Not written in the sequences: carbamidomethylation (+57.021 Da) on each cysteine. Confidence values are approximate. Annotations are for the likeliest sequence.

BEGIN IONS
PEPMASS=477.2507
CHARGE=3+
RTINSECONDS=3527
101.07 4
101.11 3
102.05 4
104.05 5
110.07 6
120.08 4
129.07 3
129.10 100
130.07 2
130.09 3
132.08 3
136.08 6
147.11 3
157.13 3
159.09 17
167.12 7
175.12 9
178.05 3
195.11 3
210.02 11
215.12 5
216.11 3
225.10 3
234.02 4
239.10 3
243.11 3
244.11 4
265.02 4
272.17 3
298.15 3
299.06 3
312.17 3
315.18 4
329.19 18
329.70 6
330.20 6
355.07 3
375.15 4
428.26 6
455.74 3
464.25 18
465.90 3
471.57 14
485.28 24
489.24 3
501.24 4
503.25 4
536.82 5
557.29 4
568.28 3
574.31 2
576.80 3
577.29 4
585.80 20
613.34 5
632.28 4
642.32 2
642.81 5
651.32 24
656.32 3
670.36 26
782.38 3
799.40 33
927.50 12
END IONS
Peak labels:
- Q immonium, 101.07
- a1, 101.11
- E immonium, 102.05
- M immonium, 104.05
- W immonium, 159.09
- y1, 175.12
- b2-NH3, 243.11
- y2, 272.17
- y3-NH3, 312.17
- WK internal, 315.18
- y3, 329.19
- MGW internal, 375.15
- y4, 428.26
- y9-NH3++, 455.74
- y9++, 464.25
- prec-NH3+++, 471.57
- y5, 485.28
- GWKE internal, 501.24
- b4, 503.25
- y10++, 557.29
- y11-H2O++, 576.80
- y11-NH3++, 577.29
- y11++, 585.80
- y6, 613.34
- y12-H2O++, 642.32
- y12-NH3++, 642.81
- y12++, 651.32
- y7, 670.36
- y8-NH3, 782.38
- y8, 799.40
- y9, 927.50
Match: KMGWKEGQGVGPR - confident
Molecular formula: C62H100N20O17S | Monoisotopic mass: 1428.7296 Da | Matched intensity: 56% | Backbone bonds with an ion: 12 of 12 | Precursor neutral mass: 1428.730 Da

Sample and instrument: Species listed for the study: Homo sapiens and Mus musculus. The protein sample was treated with trypsin for digestion. Recorded on Q Exactive.